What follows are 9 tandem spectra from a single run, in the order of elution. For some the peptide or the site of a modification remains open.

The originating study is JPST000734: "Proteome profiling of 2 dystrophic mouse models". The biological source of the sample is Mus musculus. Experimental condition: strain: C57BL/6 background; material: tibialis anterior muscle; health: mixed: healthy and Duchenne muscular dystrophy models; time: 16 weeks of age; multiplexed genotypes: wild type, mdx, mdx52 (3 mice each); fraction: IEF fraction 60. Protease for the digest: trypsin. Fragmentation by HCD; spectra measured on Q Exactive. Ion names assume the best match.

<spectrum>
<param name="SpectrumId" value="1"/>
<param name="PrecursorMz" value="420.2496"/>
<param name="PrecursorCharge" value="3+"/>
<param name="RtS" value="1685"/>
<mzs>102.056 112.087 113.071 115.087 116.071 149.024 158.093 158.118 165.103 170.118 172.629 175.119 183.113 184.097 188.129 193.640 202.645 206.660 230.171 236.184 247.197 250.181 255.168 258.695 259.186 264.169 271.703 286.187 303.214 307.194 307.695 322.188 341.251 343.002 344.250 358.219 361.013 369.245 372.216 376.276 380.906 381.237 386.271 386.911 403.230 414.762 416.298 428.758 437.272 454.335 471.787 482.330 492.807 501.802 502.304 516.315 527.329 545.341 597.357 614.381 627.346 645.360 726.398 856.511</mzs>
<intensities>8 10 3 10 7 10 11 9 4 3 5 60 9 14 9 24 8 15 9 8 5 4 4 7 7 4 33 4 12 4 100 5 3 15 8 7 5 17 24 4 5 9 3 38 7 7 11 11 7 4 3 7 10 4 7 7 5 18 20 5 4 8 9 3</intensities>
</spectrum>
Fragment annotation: y1 +R (175.119) | y2 +K(+100.02) (403.230) | y3 +L (516.315) | y4 +E (645.360) | b1 +(+229.16)-R (386.271) | b1 2+ (193.640) | b2 2+ +L (250.181) | b3 +D (614.381) | b3 2+ (307.695) | b4 2+ +E (372.216) | b5 +L (856.511) | b5 2+ (428.758) | y1-NH3 (158.093) | y4-H2O (627.346) | b2-NH3 (482.330) | b3-NH3 (597.357) | b4-NH3 (726.398) | immonium E (102.056) | immonium R-NH3 (112.087) | cleaved tag (230.171)
ID: (+229.16)-RLDELK(+100.02)R
Confidence: 90%
Alternative assignments: none close

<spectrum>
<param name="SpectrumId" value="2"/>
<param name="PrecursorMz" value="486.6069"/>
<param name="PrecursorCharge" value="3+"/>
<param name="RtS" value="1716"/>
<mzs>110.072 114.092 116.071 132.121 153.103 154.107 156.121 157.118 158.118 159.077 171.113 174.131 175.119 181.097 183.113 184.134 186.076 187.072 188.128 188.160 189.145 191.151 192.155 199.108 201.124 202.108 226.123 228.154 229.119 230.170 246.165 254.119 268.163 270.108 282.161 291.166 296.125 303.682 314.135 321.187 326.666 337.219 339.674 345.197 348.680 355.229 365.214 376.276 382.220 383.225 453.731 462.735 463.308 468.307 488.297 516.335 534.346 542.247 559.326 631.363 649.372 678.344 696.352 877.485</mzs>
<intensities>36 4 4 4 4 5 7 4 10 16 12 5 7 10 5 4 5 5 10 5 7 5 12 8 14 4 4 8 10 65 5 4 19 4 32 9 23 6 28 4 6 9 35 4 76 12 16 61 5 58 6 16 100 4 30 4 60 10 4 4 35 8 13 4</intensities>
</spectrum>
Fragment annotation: y1 +K(+229.16) (376.276) | y2 +S (463.308) | y3 +A (534.346) | y4 +D (649.372) | y6 +DL (877.485) | b1 +(+229.16)-H(+15.99) (383.225) | b3 2+ +PT (291.166) | b4 +D (696.352) | b4 2+ (348.680) | b6 2+ +LD (462.735) | y3-H2O (516.335) | y4-H2O (631.363) | b3-H2O 2+ (282.161) | b4-H2O (678.344) | b4-H2O 2+ (339.674) | b6-H2O 2+ (453.731) | a1 (355.229) | internal AS (159.077) | internal PT-CO (171.113) | internal PT-H2O (181.097) | internal DA (187.072) | internal PT (199.108) | internal DL-CO (201.124) | internal DL (229.119) | internal PTD-H2O (296.125) | internal PTD (314.135) | internal PTDLD (542.247) | immonium H (110.072) | cleaved tag (230.170)
ID: (+229.16)-H(+15.99)PTDLDASK(+229.16)
Confidence: 75%
Alternative assignments: none close

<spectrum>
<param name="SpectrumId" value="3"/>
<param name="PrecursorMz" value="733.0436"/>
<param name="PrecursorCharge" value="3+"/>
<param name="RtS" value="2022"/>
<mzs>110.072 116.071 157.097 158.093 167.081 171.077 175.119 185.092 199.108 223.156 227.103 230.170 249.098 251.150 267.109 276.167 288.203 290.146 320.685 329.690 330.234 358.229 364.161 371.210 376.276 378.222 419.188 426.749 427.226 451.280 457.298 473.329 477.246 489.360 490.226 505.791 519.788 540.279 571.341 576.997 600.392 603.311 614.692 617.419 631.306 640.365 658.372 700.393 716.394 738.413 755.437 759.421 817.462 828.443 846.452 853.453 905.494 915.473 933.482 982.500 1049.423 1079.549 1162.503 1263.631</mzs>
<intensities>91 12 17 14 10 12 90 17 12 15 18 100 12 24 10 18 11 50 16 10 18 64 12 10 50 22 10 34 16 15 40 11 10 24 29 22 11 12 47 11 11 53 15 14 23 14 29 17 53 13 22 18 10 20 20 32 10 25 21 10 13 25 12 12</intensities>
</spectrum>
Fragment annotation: y1 +R (175.119) | y2 +D (290.146) | y3 +E (419.188) | y4 +A (490.226) | y5 +L (603.311) | y6 +L (716.394) | y7 +H (853.453) | y7 2+ (427.226) | y8 +E (982.500) | y9 +P (1079.549) | y9 2+ (540.279) | y11 +PS (1263.631) | b1 +(+229.16)-Q (358.229) | b2 +V (457.298) | b3 +N (571.341) | b4 +S (658.372) | b5 +T (759.421) | b6 +S (846.452) | b7 +S (933.482) | y1-NH3 (158.093) | b4-H2O (640.365) | b6-H2O (828.443) | b7-H2O (915.473) | a1 (330.234) | a7 (905.494) | internal SP-CO (157.097) | internal SP-H2O (167.081) | internal SP (185.092) | internal PE-CO (199.108) | internal HL-CO (223.156) | internal PE (227.103) | internal EH-H2O (249.098) | internal HL (251.150) | internal EH (267.109) | internal PEH (364.161) | internal PEHL (477.246) | immonium H (110.072) | cleaved tag (230.170)
ID: (+229.16)-QVNSTSSPSPEHLLAEDR picked at isotope +1
Confidence: 99%
Alternative assignments: none close

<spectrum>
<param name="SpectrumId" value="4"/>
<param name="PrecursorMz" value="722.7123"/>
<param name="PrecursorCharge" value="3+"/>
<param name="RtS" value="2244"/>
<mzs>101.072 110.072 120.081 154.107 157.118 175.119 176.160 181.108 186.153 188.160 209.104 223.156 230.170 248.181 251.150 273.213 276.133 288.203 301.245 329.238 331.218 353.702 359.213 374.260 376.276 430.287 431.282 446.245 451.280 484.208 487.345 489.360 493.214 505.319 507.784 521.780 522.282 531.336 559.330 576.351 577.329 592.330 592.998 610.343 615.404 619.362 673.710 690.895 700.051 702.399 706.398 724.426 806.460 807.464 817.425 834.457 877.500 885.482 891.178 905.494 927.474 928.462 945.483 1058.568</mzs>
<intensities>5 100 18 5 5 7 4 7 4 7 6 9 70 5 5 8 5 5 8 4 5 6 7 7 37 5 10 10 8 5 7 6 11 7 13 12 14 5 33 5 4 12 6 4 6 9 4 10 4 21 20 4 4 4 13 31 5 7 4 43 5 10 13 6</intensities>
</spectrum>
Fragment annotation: y1 +K(+229.16) (376.276) | y2 +E (505.319) | y3 +N (619.362) | b1 +(+229.16)-E (359.213) | b2 +S (446.245) | b3 +L (559.330) | b4 +F (706.398) | b5 +Q (834.457) | b6 +A (905.494) | b7 2+ +H (521.780) | y4-CH4SO (702.399) | y6-CH4SO (945.483) | y7-CH4SO (1058.568) | b5-NH3 (817.425) | a1 (331.218) | a3 (531.336) | a5 (806.460) | a6 (877.500) | internal AH-CO (181.108) | internal AH (209.104) | internal HI-CO (223.156) | internal HI (251.150) | internal FQ (276.133) | immonium Q (101.072) | immonium H (110.072) | immonium F (120.081) | cleaved tag (230.170) | b7 2+ 13C (522.282) | a5 13C (807.464)
ID: (+229.16)-ESLFQAHIQDM(+15.99)NEK(+229.16) picked at isotope +2
Confidence: 99%
Alternative assignments: none close

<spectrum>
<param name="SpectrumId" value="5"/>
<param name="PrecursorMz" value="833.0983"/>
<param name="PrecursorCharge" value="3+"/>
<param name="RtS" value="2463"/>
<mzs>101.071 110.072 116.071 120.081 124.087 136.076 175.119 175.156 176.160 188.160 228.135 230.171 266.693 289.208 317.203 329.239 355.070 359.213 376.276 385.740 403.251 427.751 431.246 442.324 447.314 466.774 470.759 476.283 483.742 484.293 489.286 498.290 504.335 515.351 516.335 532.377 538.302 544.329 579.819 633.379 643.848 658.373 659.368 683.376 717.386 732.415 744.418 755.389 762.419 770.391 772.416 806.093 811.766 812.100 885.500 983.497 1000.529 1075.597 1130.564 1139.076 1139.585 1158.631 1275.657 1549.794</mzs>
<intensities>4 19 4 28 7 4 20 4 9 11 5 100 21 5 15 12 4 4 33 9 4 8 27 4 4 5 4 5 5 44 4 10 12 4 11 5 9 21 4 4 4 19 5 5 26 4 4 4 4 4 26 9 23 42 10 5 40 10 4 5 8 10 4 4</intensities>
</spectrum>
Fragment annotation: y1 +R (175.119) | y2 +K(+229.16) (532.377) | y2 2+ (266.693) | y7 (1075.597) | y7 2+ (538.302) | b1 +(+229.16)-S (317.203) | b2 +N (431.246) | b3 +L (544.329) | b4 +N (658.373) | b5 +N (772.416) | b6 +I (885.500) | b7 +D (1000.529) | b9 +FQ (1275.657) | y2-NH3 (515.351) | y8-CH4SO (1158.631) | b5-NH3 (755.389) | b7-NH3 (983.497) | b8-NH3 (1130.564) | a1 (289.208) | a2 (403.251) | a3 (516.335) | a5 (744.418) | precursor-CH4SO 3+ (811.766) | immonium Q (101.071) | immonium F (120.081) | cleaved tag (230.171) | precursor-CH4SO 3+ 13C (812.100)
ID: (+229.16)-SNLNNIDFQM(+15.99)AAE(+14.02)EEK(+229.16)R
Confidence: 30%
Alternative assignments: (+229.16)-SNLNNIDFQM(+15.99)AAEE(+14.02)EK(+229.16)R - 30%; (+229.16)-SNLNNIDFQM(+15.99)AAEEE(+14.02)K(+229.16)R - 30%

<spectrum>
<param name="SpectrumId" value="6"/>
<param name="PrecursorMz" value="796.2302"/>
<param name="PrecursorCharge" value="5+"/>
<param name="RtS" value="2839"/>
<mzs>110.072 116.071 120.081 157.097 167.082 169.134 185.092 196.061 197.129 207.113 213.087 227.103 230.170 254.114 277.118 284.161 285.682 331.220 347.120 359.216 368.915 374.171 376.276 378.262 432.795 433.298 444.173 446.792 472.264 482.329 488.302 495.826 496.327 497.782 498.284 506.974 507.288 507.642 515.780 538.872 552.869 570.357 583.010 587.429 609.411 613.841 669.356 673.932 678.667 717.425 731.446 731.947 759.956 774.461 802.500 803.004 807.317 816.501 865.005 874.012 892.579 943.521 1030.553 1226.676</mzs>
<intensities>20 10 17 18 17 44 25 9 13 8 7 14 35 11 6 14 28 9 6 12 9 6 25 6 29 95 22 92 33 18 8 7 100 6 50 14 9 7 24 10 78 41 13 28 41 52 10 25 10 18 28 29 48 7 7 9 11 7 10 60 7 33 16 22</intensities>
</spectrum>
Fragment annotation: y1 +K(+229.16) (376.276) | y2 +G (433.298) | y3 +H (570.357) | y3 2+ (285.682) | y4 +F (717.425) | y4 2+ (359.216) | y6 +PE (943.521) | y6 2+ (472.264) | y7 +S (1030.553) | y7 2+ (515.780) | y9 +PV (1226.676) | y9 2+ (613.841) | b1 +(+229.16)-K(+229.16) (587.429) | b3 2+ +PA (378.262) | b4 +H (892.579) | b4 2+ (446.792) | b5 2+ +V (496.327) | b5 3+ (331.220) | b6 2+ +I (552.869) | b6 3+ (368.915) | b7 2+ +L (609.411) | b8 2+ +E (673.932) | b9 2+ +D (731.446) | b10 2+ +G (759.956) | b10 3+ (506.974) | b11 2+ +I (816.501) | b12 2+ +D (874.012) | b12 3+ (583.010) | y10-H2O 2+ (669.356) | b12-H2O 2+ (865.005) | internal PS-CO (157.097) | internal PS-H2O (167.082) | internal PV-CO (169.134) | internal PS (185.092) | internal PV (197.129) | internal DP (213.087) | internal EP (227.103) | internal FE (277.118) | internal VPS (284.161) | internal SSGD (347.120) | internal FEP (374.171) | internal PSSGD (444.173) | immonium H (110.072) | immonium F (120.081) | cleaved tag (230.170) | b9 2+ 13C (731.947)
ID: (+229.16)-K(+229.16)PAHVILEDGIDPVPSSGDSFEPVSPEFHGK(+229.16) picked at isotope +2
Confidence: 99%
Alternative assignments: none close

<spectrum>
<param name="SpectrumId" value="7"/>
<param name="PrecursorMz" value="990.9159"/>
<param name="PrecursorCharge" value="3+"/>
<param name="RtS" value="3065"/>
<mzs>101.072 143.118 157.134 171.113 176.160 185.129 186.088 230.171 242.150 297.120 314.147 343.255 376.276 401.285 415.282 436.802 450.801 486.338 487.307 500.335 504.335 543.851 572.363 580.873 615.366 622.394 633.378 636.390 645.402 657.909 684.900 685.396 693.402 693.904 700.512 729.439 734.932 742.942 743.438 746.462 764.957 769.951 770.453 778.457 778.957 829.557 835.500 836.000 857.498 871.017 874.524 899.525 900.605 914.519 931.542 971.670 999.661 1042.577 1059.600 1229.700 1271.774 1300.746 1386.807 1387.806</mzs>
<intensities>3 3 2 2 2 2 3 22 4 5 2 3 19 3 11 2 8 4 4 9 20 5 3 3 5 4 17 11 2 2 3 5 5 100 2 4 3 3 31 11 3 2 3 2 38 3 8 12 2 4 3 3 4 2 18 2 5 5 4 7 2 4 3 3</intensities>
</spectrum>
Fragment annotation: y1 +K(+229.16) (376.276) | y2 +Q (504.335) | y3 +E (633.378) | y4 +L (746.462) | y5 +Q (874.524) | y6 +G (931.542) | y7 +Q (1059.600) | y9 +GL (1229.700) | y10 +A (1300.746) | y12 2+ +AL (742.942) | b1 +(+229.16)-L (343.255) | b2 +K(+229.16) (700.512) | b3 +E (829.557) | b3 2+ (415.282) | b4 2+ +A (450.801) | b5 +V (999.661) | b5 2+ (500.335) | b6 2+ +S (543.851) | b7 2+ +G (572.363) | b8 +Q (1271.774) | b8 2+ (636.390) | b9 +D (1386.807) | b9 2+ (693.904) | b10 2+ +V (743.438) | b11 2+ +A (778.957) | b12 2+ +L (835.500) | b13 2+ +A (871.017) | b14 2+ +G (899.525) | y2-NH3 (487.307) | y3-H2O (615.366) | y4-NH3 (729.439) | y5-NH3 (857.498) | y6-NH3 (914.519) | y7-NH3 (1042.577) | b9-H2O 2+ (684.900) | b9-NH3 2+ (685.396) | b10-NH3 2+ (734.932) | b11-H2O 2+ (769.951) | a5 (971.670) | internal AV-CO (143.118) | internal AL-CO (157.134) | internal AV (171.113) | internal AL (185.129) | internal GQ (186.088) | internal LQ (242.150) | internal QGQ (314.147) | immonium Q (101.072) | cleaved tag (230.171) | b11-H2O 2+ 13C (770.453) | b12 2+ 13C (836.000) | b9 13C (1387.806)
ID: (+229.16)-LK(+229.16)EAVSGQDVALAGLQGQLEQK(+229.16) picked at isotope +1
Confidence: 99%
Alternative assignments: none close

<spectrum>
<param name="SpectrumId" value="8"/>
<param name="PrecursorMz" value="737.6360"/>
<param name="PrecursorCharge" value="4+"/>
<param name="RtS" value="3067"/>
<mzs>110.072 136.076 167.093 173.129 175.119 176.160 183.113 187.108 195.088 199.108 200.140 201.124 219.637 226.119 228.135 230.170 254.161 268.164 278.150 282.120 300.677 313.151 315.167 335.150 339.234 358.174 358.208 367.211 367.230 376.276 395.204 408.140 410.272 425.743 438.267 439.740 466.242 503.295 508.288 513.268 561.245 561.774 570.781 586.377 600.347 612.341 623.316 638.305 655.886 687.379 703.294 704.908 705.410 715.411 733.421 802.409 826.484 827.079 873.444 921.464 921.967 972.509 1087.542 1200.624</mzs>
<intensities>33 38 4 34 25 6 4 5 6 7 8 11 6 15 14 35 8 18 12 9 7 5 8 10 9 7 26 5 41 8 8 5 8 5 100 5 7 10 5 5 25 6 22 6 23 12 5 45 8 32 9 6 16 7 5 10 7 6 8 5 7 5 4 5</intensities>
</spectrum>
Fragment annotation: y1 +R (175.119) | y4 +TNL (503.295) | y5 +P (600.347) | y5 2+ (300.677) | y6 +S (687.379) | y7 +D (802.409) | y8 +A (873.444) | y9 +V (972.509) | y10 +D (1087.542) | y11 +L (1200.624) | b1 +(+229.16)-H (367.230) | b2 +A (438.267) | b2 2+ (219.637) | b3 2+ +P (268.164) | b5 +PT (733.421) | b5 2+ (367.211) | b7 2+ +YE (513.268) | b8 2+ +D (570.781) | b5-H2O (715.411) | b5-H2O 2+ (358.208) | b6-H2O 2+ (439.740) | b8-H2O 2+ (561.774) | a1 (339.234) | a2 (410.272) | internal GH-CO (167.093) | internal IS-CO (173.129) | internal IS-H2O (183.113) | internal GH (195.088) | internal PT (199.108) | internal NL-CO (200.140) | internal IS (201.124) | internal NL (228.135) | internal SGH (282.120) | internal PTN (313.151) | internal ISGH (395.204) | internal YED (408.140) | internal PPTYED (703.294) | immonium H (110.072) | immonium Y (136.076) | cleaved tag (230.170)
ID: (+229.16)-HAPPTYEDVISGHILDVADSPTNLR picked at isotope +1
Confidence: 99%
Alternative assignments: none close

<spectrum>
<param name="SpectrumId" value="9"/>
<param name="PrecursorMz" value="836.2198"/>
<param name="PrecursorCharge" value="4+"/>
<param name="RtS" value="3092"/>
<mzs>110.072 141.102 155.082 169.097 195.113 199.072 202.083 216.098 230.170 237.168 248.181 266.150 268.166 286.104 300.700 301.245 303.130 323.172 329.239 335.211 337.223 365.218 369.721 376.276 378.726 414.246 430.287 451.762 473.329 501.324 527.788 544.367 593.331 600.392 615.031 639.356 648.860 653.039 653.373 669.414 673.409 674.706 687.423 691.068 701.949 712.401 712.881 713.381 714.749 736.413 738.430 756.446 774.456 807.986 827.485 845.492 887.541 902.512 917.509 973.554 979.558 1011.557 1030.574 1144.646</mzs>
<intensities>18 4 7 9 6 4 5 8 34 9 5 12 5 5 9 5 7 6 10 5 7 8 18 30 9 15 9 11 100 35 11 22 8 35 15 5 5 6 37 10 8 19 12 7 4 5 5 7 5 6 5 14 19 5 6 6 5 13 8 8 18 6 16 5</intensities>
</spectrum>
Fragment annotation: y1 +K(+229.16) (376.276) | y2 +P (473.329) | y2 2+ (237.168) | y3 +A (544.367) | y4 +E (673.409) | y6 +IT (887.541) | y8 +QE (1144.646) | b1 +(+229.16)-V (329.239) | b2 +T (430.287) | b3 +A (501.324) | b4 +V (600.392) | b5 +S (687.423) | b6 +S (774.456) | b7 +A (845.492) | b8 +G (902.512) | b9 +A (973.554) | b10 +G (1030.574) | y5-H2O 2+ (378.726) | y11-H2O 2+ (738.430) | b5-H2O (669.414) | b6-H2O (756.446) | b7-H2O (827.485) | a1 (301.245) | internal PA-CO (141.102) | internal GP (155.082) | internal PA (169.097) | internal PP (195.113) | internal SAG (216.098) | internal PPA (266.150) | internal PAV (268.166) | internal SSAG (303.130) | internal AGPP (323.172) | internal PPAV (365.218) | internal PPAVLD (593.331) | immonium H (110.072) | cleaved tag (230.170)
ID: (+229.16)-VTAVSSAGAGPPAVLDQPVHIQEITEAPK(+229.16) picked at isotope +1
Confidence: 98%
Alternative assignments: none close